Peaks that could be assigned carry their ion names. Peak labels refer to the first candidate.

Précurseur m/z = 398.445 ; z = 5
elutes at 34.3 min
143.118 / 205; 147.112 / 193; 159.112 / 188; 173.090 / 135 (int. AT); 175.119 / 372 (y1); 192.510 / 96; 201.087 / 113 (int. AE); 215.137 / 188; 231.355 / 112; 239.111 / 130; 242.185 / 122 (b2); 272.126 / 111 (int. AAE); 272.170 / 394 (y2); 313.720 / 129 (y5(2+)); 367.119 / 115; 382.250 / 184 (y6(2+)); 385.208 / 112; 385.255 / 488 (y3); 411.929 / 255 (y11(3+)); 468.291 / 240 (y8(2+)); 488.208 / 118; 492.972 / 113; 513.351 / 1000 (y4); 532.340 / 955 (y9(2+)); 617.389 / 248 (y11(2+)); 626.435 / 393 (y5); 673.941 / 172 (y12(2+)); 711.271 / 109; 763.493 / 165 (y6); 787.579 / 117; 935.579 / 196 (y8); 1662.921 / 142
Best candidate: LKAAEEIGIKATHIKLPR
How sure: 99%
Modified residues: none
Monoisotopic mass: 1987.1942 Da
Share of listed intensity explained: 75%
Taxon: Homo sapiens

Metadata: Organism(s): Homo sapiens. Conditions of this sample: clinical group: rheumatoid arthritis; material: CD14+ monocytes; method: LC-MS/MS Q Exactive. Proteolytic enzyme: trypsin. Frag. method: HCD.